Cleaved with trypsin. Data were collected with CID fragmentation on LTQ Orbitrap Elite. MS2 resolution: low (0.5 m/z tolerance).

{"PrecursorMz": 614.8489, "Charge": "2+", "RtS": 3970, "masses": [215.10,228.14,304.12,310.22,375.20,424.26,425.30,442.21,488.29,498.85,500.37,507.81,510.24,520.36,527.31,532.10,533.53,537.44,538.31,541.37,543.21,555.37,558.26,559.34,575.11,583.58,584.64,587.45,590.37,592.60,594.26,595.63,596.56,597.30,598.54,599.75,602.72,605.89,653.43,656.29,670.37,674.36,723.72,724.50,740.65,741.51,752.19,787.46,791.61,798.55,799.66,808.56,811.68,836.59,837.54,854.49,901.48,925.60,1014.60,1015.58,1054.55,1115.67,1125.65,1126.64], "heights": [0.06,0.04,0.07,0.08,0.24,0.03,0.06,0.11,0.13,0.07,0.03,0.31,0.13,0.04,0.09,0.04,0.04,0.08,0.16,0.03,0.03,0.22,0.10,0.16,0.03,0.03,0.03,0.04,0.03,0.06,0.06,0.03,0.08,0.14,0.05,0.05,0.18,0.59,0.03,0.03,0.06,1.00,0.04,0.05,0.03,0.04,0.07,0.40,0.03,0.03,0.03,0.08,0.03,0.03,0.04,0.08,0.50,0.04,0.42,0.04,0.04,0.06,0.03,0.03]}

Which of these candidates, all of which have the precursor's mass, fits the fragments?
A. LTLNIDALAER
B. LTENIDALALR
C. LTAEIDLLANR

A, namely LTLNIDALAER.

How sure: 99%
Assigned peaks: y2 +ER at 304.12 | y3 +A at 375.20 | y4 +L at 488.29 | y5 +A at 559.34 | y6 +D at 674.36 | y7 +I at 787.46 | y8 +N at 901.48 | y9 +L at 1014.60 | y9++ at 507.81 | y10 +T at 1115.67 | y10++ at 558.26 | b2 +LT at 215.10 | b4 +LN at 442.21 | b5 +I at 555.37 | b6 +D at 670.37 | b7 +A at 741.51 | b8 +L at 854.49 | b9 +A at 925.60 | b10 +E at 1054.55 | y5-H2O at 541.37 | y6-H2O at 656.29 | b3-H2O at 310.22 | b4-H2O at 424.26 | b4-NH3 at 425.30 | b5-H2O at 537.44 | b5-NH3 at 538.31 | b6-NH3 at 653.43 | b7-NH3 at 724.50 | b8-H2O at 836.59 | b8-NH3 at 837.54 | a5 at 527.31 | prec-H2O++ at 605.89 | y9 isotope at 1015.58